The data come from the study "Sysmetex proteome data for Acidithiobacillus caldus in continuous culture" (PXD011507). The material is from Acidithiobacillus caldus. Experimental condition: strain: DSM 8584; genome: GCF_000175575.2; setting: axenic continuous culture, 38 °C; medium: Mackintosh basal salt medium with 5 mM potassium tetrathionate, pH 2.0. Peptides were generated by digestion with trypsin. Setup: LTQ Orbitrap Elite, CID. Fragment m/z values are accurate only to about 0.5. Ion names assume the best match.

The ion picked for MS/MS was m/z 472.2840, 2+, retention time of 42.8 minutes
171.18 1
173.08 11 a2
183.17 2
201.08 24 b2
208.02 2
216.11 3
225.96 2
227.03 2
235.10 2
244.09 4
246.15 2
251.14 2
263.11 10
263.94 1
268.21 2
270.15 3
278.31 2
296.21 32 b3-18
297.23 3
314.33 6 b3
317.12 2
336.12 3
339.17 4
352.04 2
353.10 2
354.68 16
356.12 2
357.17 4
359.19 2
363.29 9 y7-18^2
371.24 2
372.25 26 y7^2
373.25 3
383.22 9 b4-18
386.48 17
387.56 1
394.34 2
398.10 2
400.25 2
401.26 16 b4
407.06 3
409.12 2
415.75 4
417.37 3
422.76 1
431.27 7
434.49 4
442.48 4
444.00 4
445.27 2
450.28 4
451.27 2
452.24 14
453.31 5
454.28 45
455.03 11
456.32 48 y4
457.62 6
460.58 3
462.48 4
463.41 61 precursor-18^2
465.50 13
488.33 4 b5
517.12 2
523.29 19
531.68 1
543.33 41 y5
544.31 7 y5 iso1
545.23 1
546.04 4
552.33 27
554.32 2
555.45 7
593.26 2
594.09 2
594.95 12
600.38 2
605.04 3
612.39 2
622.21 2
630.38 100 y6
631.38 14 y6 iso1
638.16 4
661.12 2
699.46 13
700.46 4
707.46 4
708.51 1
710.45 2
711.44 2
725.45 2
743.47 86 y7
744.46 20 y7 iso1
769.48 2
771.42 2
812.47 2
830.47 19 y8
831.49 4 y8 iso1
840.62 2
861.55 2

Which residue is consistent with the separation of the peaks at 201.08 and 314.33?
With a residue mass of 113.08, leucine or isoleucine (L/I) matches the gap of 113.25.

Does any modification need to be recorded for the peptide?
Nope.

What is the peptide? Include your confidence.
ISISSPLAR
Posterior probability: 99%

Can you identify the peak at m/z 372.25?
At m/z 372.25: y7^2, corresponding to the last 7 residues (ISSPLAR), charge 2+.

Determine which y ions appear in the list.
y4, y5, y6, y7 and y8.

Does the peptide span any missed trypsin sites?
Zero missed sites.